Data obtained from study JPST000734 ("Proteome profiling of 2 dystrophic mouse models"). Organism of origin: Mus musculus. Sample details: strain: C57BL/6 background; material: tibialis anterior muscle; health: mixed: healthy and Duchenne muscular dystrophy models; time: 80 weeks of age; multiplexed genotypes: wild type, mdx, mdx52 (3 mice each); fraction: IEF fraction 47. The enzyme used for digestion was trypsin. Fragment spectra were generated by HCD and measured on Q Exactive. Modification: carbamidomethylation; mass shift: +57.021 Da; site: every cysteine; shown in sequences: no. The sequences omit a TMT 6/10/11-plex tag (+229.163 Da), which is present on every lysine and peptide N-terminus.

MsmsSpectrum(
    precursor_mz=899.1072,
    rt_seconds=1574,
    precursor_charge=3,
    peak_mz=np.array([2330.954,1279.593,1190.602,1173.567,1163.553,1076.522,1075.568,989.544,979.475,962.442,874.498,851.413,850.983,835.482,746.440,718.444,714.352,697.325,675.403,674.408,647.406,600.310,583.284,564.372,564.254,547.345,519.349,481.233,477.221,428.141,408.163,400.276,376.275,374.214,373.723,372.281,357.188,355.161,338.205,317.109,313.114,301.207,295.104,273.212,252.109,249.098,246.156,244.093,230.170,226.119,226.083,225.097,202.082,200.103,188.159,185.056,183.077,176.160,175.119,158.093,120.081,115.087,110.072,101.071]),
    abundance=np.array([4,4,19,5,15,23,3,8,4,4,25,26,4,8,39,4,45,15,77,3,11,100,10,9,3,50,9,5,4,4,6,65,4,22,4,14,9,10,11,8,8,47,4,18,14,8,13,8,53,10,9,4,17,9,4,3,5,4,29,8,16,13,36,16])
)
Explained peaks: 175.119 y1+ +R; 246.156 y2+ +A; 374.214 y3+ +Q; 600.310 y5+ +PE; 714.352 y6+ +N; 851.413 y7+ +H; 979.475 y8+ +Q; 1076.522 y9+ +P; 1163.553 y10+ +S; 301.207 b1+ +A; 400.276 b2+ +V; 547.345 b3+ +F; 675.403 b4+ +Q; 746.440 b5+ +A; 874.498 b6+ +Q; 1075.568 b8+ +NS; 1190.602 b9+ +D; 158.093 y1-NH3+; 357.188 y3-NH3+; 583.284 y5-NH3+; 697.325 y6-NH3+; 962.442 y8-NH3+; 481.233 y8-H2O++; 1173.567 b9-NH3+; 273.212 a1+; 372.281 a2+; 519.349 a3+; 647.406 a4+; 718.444 a5+; 200.103 int. QA; 202.082 int. NS; 226.119 int. PQ; 244.093 int. QD; 252.109 int. HN; 317.109 int. NSD; 355.161 int. PEQ; 477.221 int. PQHN; 101.071 imm. Q; 110.072 imm. H; 120.081 imm. F; 230.170 tag ion
Interpretation: AVFQAQNSDVQDSPQHNPEQAR (firm, 99%)
Elemental formula: C110[13C]4H176N35[15N]O40; Theoretical neutral mass: 2694.2949 Da; Mass error: +1.8 ppm; Matched intensity: 87%; Bond coverage: 17 of 21; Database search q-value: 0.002; Cleavage: one end was not made by the enzyme